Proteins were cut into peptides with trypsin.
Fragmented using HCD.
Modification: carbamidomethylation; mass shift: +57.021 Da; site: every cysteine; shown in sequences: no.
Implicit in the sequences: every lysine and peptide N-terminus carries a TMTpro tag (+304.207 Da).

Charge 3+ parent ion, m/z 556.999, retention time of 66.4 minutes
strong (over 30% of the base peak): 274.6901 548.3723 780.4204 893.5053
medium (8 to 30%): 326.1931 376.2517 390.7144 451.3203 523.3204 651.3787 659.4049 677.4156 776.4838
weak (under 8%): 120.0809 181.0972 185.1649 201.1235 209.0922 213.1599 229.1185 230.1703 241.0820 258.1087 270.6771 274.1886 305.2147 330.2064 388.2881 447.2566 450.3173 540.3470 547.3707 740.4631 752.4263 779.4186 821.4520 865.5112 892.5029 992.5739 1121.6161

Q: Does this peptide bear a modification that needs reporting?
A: No, none.

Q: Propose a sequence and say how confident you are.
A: AFQELVEPK, 99%

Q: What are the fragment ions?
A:
120.0809,imm. F
185.1649,LV-CO internal
201.1235,VE-CO internal
213.1599,LV internal
229.1185,VE internal
258.1087,QE internal
274.6901,y(2)++
305.2147,intact tag
330.2064,y(3)-H2O++
376.2517,b(1)+
451.3203,y(1)+
523.3204,b(2)+
548.3723,y(2)+
651.3787,b(3)+
659.4049,y(3)-H2O+
677.4156,y(3)+
752.4263,a(4)+
776.4838,y(4)+
780.4204,b(4)+
865.5112,a(5)+
893.5053,b(5)+
992.5739,b(6)+
1121.6161,b(7)+

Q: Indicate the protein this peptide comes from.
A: Farnesyl pyrophosphate synthase (Fdps, Q920E5), residues 67 to 75.

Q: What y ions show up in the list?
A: y1, y2, y3 and y4.